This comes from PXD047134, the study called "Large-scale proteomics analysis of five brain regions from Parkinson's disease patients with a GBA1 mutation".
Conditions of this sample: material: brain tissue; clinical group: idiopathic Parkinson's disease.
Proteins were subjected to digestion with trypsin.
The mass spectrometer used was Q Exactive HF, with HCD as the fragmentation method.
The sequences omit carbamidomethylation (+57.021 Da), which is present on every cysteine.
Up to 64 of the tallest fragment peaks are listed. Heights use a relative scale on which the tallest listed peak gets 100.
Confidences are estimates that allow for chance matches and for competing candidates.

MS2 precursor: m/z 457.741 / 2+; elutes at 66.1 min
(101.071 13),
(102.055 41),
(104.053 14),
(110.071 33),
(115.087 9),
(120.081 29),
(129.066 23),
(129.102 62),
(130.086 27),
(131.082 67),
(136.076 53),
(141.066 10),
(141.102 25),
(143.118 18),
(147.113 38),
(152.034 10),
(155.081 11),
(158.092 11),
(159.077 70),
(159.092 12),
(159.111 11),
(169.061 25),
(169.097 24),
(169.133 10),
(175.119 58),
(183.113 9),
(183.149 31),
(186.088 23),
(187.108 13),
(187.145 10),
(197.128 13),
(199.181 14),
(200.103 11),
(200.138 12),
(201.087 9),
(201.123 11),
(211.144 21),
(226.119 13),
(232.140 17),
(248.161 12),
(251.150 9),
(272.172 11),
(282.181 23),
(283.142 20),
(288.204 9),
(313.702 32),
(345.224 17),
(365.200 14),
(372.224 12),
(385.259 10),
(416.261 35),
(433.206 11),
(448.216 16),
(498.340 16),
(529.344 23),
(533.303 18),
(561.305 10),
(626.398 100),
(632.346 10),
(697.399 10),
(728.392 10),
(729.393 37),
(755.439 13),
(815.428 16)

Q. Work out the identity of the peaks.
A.
147.113	y1+ +K
448.216	y3+ +WD
561.305	y4+ +L
632.346	y5+ +A
729.393	y6+ +P
365.200	y6++
186.088	b2+ +GQ
283.142	b3+ +P
129.102	y1-H2O+
130.086	y1-NH3+
169.061	b2-NH3+
158.092	a2+
101.071	imm Q
159.092	imm W

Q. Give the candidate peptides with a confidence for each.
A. GQPALWDK
How sure: confident
Likely interfering peptide: SAEPLALGR (2+), giving b2+ 159.077, y1+ 175.119, y2+ 232.140, y3+ 345.224, y4+ 416.261, y5+ 529.344, y6+ 626.398, y7+ 755.439